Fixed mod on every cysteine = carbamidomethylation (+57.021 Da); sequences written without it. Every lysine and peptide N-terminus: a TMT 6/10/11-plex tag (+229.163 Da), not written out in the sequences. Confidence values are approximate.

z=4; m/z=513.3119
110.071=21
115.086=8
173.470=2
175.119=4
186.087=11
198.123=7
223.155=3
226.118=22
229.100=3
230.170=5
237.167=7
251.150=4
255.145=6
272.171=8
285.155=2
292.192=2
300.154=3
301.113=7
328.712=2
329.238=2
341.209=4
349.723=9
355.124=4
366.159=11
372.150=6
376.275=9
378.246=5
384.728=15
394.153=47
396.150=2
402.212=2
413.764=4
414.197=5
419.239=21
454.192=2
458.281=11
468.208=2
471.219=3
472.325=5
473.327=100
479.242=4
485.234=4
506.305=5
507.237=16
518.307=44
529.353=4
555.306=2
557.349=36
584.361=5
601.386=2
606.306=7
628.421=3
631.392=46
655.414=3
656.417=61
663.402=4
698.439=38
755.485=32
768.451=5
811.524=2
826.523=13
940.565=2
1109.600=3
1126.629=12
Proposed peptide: VEVVVANADLIPQPK
Confidence: 99%
Close rivals: n/a
Modifications: only the fixed ones; Error: -2.7 ppm; Cleavages seen: 13 of 14; Protein's organism: Chaetomium thermophilum; Neutral mass: 2049.218 Da; Stretches of unproven order: A8-D9
Matched peaks: {"int AN": 186.087, "int PQ-CO": 198.123, "int PQ": 226.118, "intact tag": 230.170, "y2²⁺": 237.167, "int VAN": 285.155, "int ADL": 300.154, "int NAD": 301.113, "b1": 329.238, "y4-NH3²⁺": 341.209, "y4²⁺": 349.723, "int ANAD": 372.150, "y1": 376.275, "int NADL": 414.197, "b2": 458.281, "y2": 473.327, "a3": 529.353, "b3": 557.349, "y3-NH3": 584.361, "y3": 601.386, "a4": 628.421, "b4": 656.417, "y4": 698.439, "b5": 755.485, "y5": 811.524, "b6": 826.523, "b7": 940.565, "b9-NH3": 1109.600, "b9": 1126.629}

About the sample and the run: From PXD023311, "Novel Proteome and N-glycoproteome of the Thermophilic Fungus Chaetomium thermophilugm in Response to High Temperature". The sample originates from Thermochaetoides thermophila. Recorded for this sample: strain: CGMCC 3.17990; material: mycelium; medium: CCM medium; time: 3 days growth; temperature: 30, 50 and 55 °C mixed in one TMT set; fraction: 9. The digestion used trypsin. MS/MS on Q Exactive Plus, fragmentation by HCD.